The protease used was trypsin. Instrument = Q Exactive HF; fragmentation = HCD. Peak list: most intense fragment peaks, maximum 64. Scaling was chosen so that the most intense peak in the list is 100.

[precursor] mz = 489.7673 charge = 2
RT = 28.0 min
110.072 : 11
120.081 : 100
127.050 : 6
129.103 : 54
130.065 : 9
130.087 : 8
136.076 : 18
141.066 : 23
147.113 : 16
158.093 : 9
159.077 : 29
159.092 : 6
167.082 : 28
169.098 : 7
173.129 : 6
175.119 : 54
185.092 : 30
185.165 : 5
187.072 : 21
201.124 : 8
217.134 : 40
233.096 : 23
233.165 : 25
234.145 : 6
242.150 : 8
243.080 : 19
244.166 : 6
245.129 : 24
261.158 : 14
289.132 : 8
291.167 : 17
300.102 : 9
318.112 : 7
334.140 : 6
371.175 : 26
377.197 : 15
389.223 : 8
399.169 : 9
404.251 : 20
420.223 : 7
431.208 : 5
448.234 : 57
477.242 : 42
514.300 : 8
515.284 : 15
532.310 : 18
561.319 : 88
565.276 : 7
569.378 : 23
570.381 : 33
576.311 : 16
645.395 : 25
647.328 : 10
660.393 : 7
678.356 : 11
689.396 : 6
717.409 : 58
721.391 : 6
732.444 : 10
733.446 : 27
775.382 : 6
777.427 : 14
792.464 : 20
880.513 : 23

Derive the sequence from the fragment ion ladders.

Charge 2+ and m/z 489.7673 put the neutral mass of the precursor at 977.520 Da.

y series (read from the C-terminus; start 19.018, water plus a proton):
y1 147.113: +128.095 = K
y2 234.145: +87.032 = S
y3 291.167: +57.022 = G
y4 404.251: +113.084 = L/I
y5 532.310: +128.059 = Q
y6 645.395: +113.085 = L/I
y7 792.464: +147.069 = F
What is left from the last y ion to MH+: 186.06 = a gap (could be W, or A + D, or E + G, in either order)

With a proton (1.007) as the starting point, the b ladder from the N-terminus reads:
b ion 187.072: +186.065 = a gap (could be W, or A + D, or E + G, in either order)
b ion 334.140: +147.068 = F

From these steps alone: [gap 186.065]FLQLGSK. Read L as L or I.

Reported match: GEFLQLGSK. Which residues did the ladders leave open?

GE accounts for the 186.065 gap (calc. 186.064).
The peptide's calculated mass is 977.518 Da.

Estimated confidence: very high, 99%
Interpreted peaks:
147.113 y1
234.145 y2
291.167 y3
404.251 y4
532.310 y5
645.395 y6
792.464 y7
187.072 b2
334.140 b3
129.103 y1-18
130.087 y1-17
514.300 y5-18
515.284 y5-17
159.077 a2
120.081 F immonium
Another precursor seems to contribute: EMGVIAAMR (2+, m/z 489.25): y1 175.119, b3 318.112, y3 377.197, y4 448.234, y5 561.319, y7 717.409